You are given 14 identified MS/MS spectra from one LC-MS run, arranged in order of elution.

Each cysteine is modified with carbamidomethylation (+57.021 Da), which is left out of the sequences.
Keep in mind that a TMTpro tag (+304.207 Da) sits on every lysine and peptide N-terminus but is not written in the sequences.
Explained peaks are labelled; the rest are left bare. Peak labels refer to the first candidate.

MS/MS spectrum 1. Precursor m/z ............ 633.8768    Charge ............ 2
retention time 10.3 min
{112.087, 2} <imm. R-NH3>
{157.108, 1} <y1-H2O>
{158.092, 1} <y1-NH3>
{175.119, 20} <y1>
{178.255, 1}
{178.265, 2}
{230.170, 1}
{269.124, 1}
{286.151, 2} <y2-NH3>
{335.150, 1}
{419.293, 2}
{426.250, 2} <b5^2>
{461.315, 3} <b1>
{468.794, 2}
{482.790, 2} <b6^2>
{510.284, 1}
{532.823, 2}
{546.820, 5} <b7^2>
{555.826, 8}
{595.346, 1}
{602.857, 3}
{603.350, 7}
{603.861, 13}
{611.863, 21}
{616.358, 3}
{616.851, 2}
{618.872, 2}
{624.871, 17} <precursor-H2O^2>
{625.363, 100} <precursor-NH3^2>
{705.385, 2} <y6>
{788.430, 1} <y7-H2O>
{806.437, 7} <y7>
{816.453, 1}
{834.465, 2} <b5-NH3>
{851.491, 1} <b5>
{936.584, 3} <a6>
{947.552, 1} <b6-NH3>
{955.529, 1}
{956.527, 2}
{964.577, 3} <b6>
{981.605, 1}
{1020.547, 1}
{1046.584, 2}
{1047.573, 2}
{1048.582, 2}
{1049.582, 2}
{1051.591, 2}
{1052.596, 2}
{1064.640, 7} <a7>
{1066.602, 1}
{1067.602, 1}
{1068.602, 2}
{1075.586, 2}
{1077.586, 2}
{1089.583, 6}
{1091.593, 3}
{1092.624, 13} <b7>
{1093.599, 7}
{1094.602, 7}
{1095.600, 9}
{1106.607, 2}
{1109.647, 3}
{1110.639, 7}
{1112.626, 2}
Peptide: RTTSTLQR
ID confidence: 0.95
Alternatives: none

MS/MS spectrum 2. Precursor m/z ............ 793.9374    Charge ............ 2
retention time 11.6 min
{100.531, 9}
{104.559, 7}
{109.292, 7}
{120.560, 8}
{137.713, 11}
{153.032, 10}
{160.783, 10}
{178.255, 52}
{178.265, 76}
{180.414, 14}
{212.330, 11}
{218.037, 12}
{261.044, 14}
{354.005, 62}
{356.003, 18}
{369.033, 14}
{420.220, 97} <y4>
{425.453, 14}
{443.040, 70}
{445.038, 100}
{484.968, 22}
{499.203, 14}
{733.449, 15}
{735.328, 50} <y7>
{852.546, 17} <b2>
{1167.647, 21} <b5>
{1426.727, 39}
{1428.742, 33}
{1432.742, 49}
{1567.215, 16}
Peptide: KDAEDGSTR
ID confidence: 0.90
Alternatives: none

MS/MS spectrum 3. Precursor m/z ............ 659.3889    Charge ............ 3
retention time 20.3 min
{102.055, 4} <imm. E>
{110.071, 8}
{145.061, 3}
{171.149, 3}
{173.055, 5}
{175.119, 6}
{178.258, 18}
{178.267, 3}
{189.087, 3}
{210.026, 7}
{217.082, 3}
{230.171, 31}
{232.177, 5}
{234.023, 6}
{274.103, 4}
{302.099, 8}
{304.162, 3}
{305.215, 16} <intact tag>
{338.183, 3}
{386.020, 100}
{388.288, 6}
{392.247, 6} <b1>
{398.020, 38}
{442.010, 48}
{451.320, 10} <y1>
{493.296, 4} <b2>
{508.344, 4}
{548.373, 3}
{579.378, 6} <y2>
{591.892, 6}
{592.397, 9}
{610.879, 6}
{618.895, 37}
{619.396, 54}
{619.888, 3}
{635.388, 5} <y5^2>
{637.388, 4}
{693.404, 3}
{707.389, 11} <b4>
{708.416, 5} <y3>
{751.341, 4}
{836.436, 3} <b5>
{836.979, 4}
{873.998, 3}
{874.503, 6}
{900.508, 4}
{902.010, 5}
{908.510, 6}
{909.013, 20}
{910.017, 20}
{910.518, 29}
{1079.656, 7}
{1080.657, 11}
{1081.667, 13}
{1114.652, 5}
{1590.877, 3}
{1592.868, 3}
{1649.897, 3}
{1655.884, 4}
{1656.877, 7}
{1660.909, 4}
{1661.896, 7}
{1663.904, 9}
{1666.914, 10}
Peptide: STVDEKEQK
ID confidence: 0.90
Alternatives: none

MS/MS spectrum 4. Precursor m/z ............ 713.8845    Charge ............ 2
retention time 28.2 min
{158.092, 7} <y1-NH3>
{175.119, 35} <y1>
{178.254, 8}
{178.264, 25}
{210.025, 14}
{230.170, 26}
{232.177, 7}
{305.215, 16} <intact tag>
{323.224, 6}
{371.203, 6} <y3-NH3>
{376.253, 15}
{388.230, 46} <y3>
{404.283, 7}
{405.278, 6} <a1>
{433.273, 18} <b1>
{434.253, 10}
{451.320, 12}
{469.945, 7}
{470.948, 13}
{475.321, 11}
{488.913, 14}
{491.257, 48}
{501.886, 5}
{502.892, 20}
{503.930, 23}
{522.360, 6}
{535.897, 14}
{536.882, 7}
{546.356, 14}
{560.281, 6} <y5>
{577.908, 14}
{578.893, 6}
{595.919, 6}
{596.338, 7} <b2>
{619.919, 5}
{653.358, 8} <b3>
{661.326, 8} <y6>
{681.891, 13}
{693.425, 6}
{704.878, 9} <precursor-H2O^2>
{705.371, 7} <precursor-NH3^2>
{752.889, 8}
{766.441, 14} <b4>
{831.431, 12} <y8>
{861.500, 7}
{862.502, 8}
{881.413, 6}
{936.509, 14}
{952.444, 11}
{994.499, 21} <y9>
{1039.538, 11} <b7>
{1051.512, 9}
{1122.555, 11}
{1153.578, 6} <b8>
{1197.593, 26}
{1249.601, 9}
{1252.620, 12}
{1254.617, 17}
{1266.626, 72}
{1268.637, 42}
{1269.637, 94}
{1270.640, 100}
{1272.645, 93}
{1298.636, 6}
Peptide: QYGITGDNVR
ID confidence: 0.99
Alternatives: none

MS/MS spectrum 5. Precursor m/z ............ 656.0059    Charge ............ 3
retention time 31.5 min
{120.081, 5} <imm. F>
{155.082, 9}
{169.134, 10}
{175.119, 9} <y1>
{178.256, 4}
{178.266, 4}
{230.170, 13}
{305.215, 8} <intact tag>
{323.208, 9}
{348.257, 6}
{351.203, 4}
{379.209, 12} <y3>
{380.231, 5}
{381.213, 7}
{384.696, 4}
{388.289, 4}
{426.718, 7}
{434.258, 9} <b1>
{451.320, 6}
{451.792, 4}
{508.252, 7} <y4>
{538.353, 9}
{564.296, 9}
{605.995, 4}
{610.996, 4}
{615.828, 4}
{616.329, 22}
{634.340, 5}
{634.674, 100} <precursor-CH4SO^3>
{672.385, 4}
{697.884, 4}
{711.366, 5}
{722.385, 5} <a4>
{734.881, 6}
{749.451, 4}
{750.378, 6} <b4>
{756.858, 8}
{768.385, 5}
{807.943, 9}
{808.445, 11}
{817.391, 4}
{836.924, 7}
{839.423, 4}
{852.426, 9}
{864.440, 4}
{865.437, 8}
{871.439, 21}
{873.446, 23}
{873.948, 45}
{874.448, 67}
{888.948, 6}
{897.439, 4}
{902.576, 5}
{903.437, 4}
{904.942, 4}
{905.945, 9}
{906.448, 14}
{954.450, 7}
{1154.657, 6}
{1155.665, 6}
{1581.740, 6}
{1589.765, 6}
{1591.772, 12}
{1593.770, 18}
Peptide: EMANM[+15.9949]KEEFGR
ID confidence: 0.85
Alternatives: EM[+15.9949]ANMKEEFGR, 0.05
These differ only in where the modification sits.

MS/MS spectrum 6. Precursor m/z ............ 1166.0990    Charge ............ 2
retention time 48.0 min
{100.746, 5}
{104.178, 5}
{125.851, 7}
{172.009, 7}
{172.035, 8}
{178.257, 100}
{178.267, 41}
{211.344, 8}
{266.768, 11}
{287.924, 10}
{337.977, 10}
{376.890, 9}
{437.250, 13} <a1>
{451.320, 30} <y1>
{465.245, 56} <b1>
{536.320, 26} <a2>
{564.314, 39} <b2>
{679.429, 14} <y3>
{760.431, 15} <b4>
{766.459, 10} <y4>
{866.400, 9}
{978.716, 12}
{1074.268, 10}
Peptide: CVPVVCDSSQESEVK
ID confidence: 0.90
Alternatives: none

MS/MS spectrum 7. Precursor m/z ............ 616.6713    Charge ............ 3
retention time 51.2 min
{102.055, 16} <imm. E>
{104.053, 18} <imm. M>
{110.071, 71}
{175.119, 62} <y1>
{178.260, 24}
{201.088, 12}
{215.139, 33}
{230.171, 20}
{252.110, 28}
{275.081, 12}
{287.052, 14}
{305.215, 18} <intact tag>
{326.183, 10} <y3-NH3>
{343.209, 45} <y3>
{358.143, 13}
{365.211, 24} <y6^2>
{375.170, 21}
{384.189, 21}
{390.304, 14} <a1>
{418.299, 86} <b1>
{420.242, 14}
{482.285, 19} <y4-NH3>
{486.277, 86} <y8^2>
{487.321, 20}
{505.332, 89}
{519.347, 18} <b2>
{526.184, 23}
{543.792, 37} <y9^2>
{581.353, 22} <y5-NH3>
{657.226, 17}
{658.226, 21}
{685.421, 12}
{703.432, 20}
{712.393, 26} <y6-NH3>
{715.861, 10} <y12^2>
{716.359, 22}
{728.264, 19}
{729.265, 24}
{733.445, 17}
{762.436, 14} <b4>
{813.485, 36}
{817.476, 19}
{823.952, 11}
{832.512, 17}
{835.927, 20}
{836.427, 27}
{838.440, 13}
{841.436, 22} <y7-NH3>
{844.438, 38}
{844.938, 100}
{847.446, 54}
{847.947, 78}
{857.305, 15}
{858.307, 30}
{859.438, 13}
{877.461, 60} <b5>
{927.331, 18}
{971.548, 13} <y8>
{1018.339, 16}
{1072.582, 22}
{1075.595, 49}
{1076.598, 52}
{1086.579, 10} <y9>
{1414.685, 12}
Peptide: LTQDDLEMVRPAR
ID confidence: 0.99
Alternatives: none

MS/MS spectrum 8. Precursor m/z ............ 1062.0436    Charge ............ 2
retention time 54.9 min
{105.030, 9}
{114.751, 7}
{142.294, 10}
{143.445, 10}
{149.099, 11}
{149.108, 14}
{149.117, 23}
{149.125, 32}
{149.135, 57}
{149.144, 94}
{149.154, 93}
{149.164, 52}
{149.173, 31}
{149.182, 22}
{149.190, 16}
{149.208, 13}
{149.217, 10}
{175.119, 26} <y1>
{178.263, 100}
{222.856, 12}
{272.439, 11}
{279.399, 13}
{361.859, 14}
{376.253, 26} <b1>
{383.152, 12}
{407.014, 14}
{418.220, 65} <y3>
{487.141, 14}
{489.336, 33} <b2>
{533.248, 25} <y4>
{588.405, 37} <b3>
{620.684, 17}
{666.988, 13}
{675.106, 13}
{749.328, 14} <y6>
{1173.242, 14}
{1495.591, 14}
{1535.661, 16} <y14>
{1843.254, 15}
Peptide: ALVTTGANVNETDDWGR
ID confidence: 0.90
Alternatives: none

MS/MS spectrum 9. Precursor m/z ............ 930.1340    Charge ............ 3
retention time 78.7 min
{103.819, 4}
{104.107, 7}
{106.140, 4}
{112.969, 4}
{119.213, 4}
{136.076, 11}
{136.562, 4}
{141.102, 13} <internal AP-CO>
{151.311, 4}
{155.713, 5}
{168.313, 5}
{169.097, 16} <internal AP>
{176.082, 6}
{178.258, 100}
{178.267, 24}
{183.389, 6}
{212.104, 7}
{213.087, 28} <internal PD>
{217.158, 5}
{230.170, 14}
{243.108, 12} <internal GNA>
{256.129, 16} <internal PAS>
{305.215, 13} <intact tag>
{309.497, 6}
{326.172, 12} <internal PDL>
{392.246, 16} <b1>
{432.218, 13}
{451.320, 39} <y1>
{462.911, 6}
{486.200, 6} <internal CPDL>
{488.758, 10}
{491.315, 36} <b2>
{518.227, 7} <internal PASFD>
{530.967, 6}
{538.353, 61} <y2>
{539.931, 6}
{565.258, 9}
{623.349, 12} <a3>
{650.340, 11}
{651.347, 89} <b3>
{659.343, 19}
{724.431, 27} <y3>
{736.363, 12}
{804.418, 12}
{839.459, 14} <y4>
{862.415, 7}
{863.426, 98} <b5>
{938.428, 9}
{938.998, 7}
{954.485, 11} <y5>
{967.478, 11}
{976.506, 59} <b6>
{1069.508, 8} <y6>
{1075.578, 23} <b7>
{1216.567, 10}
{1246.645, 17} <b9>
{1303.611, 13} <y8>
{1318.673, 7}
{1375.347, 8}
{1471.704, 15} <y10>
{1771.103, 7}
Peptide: SVCPDLVGNAPASFDDDWSK
ID confidence: 0.99
Alternatives: none

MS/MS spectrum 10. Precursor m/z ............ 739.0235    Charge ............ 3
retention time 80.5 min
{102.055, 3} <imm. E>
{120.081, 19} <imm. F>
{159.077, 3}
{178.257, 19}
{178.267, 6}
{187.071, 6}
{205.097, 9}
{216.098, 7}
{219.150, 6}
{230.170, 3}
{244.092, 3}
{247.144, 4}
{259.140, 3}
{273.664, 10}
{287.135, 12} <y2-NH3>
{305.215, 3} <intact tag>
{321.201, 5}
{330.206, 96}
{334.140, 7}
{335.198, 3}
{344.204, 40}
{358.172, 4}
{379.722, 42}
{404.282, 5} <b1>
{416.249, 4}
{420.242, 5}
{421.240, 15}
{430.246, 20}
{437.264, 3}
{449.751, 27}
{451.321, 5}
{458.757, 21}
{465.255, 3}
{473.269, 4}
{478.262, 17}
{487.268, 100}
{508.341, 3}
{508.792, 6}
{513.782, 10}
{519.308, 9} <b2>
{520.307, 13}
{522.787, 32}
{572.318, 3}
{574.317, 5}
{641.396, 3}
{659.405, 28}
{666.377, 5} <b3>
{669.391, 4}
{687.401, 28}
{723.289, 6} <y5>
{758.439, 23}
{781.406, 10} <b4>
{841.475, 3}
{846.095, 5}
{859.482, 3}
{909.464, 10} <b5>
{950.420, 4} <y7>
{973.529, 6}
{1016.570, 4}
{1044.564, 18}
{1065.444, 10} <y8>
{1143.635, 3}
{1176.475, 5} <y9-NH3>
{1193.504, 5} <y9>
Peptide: VDFDQLQDNLCQMER
ID confidence: 0.90
Alternatives: none

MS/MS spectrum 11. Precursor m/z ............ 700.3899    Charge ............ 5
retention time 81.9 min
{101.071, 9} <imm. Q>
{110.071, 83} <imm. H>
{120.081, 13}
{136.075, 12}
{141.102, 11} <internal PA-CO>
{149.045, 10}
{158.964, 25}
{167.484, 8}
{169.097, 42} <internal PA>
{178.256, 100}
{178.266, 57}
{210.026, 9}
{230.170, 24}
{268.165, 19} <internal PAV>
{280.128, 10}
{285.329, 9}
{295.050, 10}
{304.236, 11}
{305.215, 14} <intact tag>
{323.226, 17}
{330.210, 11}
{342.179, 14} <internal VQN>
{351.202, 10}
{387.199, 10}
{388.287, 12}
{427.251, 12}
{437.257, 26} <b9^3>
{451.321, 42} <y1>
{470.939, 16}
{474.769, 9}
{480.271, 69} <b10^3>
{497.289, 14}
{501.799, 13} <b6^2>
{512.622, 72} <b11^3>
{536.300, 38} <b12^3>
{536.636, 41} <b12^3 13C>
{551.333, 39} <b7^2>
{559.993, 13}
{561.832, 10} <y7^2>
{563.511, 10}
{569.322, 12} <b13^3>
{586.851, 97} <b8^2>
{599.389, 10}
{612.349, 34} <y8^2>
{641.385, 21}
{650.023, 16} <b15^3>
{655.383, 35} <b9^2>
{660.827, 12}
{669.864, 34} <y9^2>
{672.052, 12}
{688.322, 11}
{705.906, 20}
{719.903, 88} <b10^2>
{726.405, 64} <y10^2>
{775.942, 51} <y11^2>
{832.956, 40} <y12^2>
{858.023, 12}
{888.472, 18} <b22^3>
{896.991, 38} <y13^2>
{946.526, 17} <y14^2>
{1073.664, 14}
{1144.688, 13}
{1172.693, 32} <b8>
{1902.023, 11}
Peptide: RLEGELVAHEPAVQNVLDTAESLRDK
ID confidence: 0.99
Alternatives: none

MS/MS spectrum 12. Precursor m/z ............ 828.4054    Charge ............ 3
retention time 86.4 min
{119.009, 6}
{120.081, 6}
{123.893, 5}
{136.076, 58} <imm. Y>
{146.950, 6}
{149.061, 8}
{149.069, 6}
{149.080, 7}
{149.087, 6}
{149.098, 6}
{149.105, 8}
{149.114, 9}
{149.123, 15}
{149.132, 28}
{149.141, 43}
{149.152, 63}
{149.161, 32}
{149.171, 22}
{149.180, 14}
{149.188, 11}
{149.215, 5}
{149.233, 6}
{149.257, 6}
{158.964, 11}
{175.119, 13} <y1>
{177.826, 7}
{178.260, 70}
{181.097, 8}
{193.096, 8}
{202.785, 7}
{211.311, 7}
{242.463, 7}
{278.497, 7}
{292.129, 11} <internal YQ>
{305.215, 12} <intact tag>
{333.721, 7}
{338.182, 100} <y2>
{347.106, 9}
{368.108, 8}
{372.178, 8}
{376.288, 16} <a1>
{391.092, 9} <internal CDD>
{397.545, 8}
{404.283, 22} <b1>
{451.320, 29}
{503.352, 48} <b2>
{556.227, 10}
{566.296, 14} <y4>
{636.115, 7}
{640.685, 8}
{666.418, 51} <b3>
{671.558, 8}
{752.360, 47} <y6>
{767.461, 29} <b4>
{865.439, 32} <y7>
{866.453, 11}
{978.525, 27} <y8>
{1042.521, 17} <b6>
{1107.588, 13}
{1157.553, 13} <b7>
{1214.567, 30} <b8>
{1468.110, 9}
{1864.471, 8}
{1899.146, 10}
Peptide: VVYTCDDGYQLLGEIDYR
ID confidence: 0.99
Alternatives: none

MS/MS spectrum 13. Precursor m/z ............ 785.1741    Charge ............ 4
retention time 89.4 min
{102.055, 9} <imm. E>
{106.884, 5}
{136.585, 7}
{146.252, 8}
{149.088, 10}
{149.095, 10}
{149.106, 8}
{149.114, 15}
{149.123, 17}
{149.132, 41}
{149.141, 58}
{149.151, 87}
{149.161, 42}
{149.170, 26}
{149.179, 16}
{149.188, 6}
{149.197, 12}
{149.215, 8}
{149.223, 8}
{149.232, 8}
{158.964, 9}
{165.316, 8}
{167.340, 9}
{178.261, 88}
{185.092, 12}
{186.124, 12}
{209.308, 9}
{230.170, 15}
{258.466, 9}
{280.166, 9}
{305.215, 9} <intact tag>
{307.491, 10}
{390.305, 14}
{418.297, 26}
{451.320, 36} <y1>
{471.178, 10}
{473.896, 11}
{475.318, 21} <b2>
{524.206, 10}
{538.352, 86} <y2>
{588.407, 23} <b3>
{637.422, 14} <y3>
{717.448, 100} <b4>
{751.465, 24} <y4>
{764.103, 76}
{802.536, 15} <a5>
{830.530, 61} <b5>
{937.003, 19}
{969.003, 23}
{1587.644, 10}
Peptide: GLIEIPSLSEENEINDTEVNVSK
ID confidence: 0.90
Alternatives: none

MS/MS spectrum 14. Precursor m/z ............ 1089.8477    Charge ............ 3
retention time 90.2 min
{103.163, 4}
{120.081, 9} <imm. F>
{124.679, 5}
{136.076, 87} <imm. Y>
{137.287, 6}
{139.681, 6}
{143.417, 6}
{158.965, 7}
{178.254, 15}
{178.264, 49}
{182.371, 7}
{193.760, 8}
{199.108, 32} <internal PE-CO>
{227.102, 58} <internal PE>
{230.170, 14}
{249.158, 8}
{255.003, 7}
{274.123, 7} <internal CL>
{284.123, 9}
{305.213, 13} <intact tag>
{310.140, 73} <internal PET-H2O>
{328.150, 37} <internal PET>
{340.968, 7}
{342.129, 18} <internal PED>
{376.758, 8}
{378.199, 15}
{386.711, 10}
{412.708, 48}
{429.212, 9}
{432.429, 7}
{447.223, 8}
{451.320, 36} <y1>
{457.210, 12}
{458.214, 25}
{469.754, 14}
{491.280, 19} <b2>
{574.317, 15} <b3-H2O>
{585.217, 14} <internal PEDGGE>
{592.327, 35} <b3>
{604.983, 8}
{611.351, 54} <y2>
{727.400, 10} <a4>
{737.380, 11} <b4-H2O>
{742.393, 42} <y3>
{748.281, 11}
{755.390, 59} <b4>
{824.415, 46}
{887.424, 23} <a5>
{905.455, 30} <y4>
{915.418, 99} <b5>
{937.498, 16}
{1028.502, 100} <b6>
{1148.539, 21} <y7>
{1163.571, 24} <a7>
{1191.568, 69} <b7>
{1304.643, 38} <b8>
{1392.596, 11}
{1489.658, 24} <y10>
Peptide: GETYCLYLPETFPEDGGEYMCK
ID confidence: 0.99
Alternatives: none

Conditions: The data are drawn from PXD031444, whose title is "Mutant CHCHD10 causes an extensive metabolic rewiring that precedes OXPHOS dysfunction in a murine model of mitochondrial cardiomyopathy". Organism: Mus musculus. Sample details: material: heart. The sample was digested using trypsin. Tandem mass spectra were obtained on Orbitrap Fusion Lumos by means of HCD fragmentation.